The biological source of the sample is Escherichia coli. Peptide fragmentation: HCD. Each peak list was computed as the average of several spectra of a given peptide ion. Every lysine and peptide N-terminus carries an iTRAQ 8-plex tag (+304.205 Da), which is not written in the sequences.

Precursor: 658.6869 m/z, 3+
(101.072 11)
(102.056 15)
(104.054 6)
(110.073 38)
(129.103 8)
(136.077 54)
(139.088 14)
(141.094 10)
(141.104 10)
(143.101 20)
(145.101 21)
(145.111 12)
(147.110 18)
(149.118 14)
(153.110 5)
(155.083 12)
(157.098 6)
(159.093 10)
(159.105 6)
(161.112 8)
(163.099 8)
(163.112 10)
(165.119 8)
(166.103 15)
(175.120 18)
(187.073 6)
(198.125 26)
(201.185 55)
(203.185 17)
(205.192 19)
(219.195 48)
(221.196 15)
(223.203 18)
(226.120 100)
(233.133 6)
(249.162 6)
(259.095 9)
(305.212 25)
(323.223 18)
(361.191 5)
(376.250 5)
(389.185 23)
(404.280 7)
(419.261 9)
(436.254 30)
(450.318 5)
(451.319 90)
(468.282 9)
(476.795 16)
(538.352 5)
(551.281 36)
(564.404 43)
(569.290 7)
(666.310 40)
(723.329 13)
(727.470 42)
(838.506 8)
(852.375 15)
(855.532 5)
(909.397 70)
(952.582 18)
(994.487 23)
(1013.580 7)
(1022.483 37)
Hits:
- MDN[Deamidated]GEGLPQYIK - 99%
Modifications: deamidation on N3
Explained intensity: 59%
Bond coverage: 11 of 11
Organism: Escherichia coli
Annotation:
(101.072 11) "imm Q"
(102.056 15) "imm E"
(104.054 6) "imm M"
(110.073 38) "?"
(129.103 8) "?"
(136.077 54) "imm Y"
(139.088 14) "?"
(141.094 10) "?"
(141.104 10) "?"
(143.101 20) "?"
(145.101 21) "?"
(145.111 12) "?"
(147.110 18) "?"
(149.118 14) "?"
(153.110 5) "?"
(155.083 12) "?"
(157.098 6) "?"
(159.093 10) "?"
(159.105 6) "?"
(161.112 8) "?"
(163.099 8) "?"
(163.112 10) "?"
(165.119 8) "?"
(166.103 15) "?"
(175.120 18) "?"
(187.073 6) "int(GE)"
(198.125 26) "int(PQ-28)"
(201.185 55) "?"
(203.185 17) "?"
(205.192 19) "?"
(219.195 48) "?"
(221.196 15) "?"
(223.203 18) "?"
(226.120 100) "int(PQ)"
(233.133 6) "?"
(249.162 6) "?"
(259.095 9) "?"
(305.212 25) "tag ion"
(323.223 18) "?"
(361.191 5) "?"
(376.250 5) "?"
(389.185 23) "int(PQY)"
(404.280 7) "?"
(419.261 9) "?"
(436.254 30) "b1"
(450.318 5) "?"
(451.319 90) "y1"
(468.282 9) "y5-17^2"
(476.795 16) "y5^2"
(538.352 5) "?"
(551.281 36) "b2"
(564.404 43) "y2"
(569.290 7) "?"
(666.310 40) "b3"
(723.329 13) "b4"
(727.470 42) "y3"
(838.506 8) "y4-17"
(852.375 15) "b5"
(855.532 5) "y4"
(909.397 70) "b6"
(952.582 18) "y5"
(994.487 23) "a7"
(1013.580 7) "?"
(1022.483 37) "b7"